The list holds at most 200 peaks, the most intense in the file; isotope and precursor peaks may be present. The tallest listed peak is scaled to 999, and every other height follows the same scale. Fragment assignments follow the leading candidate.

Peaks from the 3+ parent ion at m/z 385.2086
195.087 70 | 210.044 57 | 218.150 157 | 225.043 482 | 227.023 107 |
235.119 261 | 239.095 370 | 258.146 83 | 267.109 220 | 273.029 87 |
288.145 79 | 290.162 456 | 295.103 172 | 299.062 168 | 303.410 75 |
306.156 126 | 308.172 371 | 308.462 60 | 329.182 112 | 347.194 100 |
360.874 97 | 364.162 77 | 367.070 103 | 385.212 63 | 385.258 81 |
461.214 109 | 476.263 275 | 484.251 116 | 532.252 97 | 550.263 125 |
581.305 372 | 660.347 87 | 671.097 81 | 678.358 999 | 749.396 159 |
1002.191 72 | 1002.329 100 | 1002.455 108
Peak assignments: y2 +AK (218.150), y3 +E (347.194), y4 +H (484.251), y5 +P (581.305), y6 +P (678.358), y7 +A (749.396), b3 +GLH (308.172), b5 +PA (476.263), y3-H2O (329.182), y6-H2O (660.347), b3-H2O (290.162), prec(3+) (385.212), internal HP (235.119), internal HE (267.109), internal HPA (306.156), internal PHE (364.162), internal PPHE (461.214), internal PPHEA (532.252)
Leading candidate: GLHPAPPHEAK (99%)
Mods: none; Intensity explained: 62%; Cleavages seen: 7 of 10; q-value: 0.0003; Protein: Carboxypeptidase S (CPS1, P27614); Residues: 39-49; Protein's organism: Saccharomyces cerevisiae; Cleavage: one end was not made by the enzyme; Order not fixed by the main ion series: G1-H3, A10-K11

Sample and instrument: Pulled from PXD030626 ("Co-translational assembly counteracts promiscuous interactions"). The sample material stems from Saccharomyces cerevisiae. Recorded for this sample: material: affinity pull-down eluate. The peptides come from proteins digested with trypsin. Measured on Orbitrap Fusion Lumos. The peak lists were processed by MaxQuant, which moves fragments of known charge to their 1+ m/z.